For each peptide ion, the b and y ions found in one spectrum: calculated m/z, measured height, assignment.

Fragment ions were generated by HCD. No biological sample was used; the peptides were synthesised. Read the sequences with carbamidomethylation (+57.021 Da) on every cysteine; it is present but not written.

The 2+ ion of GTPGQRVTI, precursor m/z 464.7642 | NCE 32
peak 132.1019 5 <y1>
peak 159.0764 9 <b2>
peak 233.1496 6 <y2>
peak 385.7296 100 <y7++>
peak 399.2169 1 <b8++>
peak 488.3191 4 <y4>
peak 616.3777 11 <y5>
peak 673.3992 54 <y6>
peak 770.4519 50 <y7>

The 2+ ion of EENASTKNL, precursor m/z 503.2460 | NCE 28
peak 132.1019 24 <y1>
peak 246.1448 21 <y2>
peak 259.0925 39 <b2>
peak 317.1819 14 <y6++>
peak 373.1354 15 <b3>
peak 374.2398 26 <y3>
peak 437.6987 2 <b8++>
peak 444.1725 9 <b4>
peak 475.2875 38 <y4>
peak 531.2045 4 <b5>
peak 562.3195 100 <y5>
peak 632.2522 2 <b6>
peak 633.3566 38 <y6>
peak 747.3995 58 <y7>
peak 760.3472 5 <b7>
peak 874.3901 10 <b8>

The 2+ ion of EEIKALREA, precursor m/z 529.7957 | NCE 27
peak 219.0975 1 <y2>
peak 259.0925 60 <b2>
peak 344.2110 21 <y6++>
peak 372.1765 12 <b3>
peak 375.1987 11 <y3>
peak 400.7531 85 <y7++>
peak 420.7505 7 <b7++>
peak 465.2744 18 <y8++>
peak 485.2718 19 <b8++>
peak 488.2827 31 <y4>
peak 500.2715 3 <b4>
peak 559.3198 100 <y5>
peak 571.3086 6 <b5>
peak 684.3926 2 <b6>
peak 687.4148 58 <y6>
peak 800.4988 23 <y7>
peak 840.4938 1 <b7>